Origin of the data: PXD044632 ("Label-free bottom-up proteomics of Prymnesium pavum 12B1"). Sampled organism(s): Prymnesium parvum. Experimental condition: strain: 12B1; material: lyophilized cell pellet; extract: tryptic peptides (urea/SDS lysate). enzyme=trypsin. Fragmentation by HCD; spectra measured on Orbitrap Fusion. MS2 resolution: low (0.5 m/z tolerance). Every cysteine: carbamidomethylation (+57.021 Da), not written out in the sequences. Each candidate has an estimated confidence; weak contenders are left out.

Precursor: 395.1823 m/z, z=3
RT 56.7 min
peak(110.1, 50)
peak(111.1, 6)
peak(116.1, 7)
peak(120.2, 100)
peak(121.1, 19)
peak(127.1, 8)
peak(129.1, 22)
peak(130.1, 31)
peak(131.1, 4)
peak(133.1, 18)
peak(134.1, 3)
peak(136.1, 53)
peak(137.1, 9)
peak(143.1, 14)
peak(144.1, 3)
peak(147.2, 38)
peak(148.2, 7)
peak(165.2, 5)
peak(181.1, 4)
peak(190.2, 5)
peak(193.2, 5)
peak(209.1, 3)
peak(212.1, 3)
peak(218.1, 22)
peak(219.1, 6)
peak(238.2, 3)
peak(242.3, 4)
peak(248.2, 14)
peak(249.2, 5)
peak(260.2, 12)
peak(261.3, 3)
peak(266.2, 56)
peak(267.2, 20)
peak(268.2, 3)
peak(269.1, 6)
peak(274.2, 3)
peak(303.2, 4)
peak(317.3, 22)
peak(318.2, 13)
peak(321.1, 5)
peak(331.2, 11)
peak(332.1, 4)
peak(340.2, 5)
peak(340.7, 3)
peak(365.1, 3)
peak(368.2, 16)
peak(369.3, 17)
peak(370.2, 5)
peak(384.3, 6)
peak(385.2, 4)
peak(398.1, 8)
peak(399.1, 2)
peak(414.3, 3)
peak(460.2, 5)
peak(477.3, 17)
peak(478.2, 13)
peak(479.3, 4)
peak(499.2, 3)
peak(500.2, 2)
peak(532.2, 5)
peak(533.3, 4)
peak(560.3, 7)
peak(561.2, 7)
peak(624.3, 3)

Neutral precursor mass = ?
Taking the proton mass 1.00728 off the m/z and then multiplying by 3 gives 1182.525 Da.

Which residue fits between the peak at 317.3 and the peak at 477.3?
The residue mass of cysteine (C) with carbamidomethylation is 160.0, which matches the gap of 160.0.

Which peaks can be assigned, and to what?
y1: 147.2
y2: 260.2
y3: 317.3
y4: 477.3
y5: 624.3
b2: 129.1
b3: 266.2
b5: 560.3
y1-NH3: 130.1
y2-H2O: 242.3
b3-H2O: 248.2
a3: 238.2
a4: 369.3
immonium H: 110.1
immonium F: 120.2
immonium Y: 136.1

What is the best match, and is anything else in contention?
GAHMYFCGLK
How sure: very strong, 99%

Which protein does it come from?
ferredoxin--NADP(+) reductase (AB1Y20_020054, A0AB34JU15), residues 383 to 392; number of other genes with the same peptide: 1.

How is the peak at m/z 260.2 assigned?
The peak at m/z 260.2 belongs to y2, i.e. the last 2 residues (LK), charge 1+.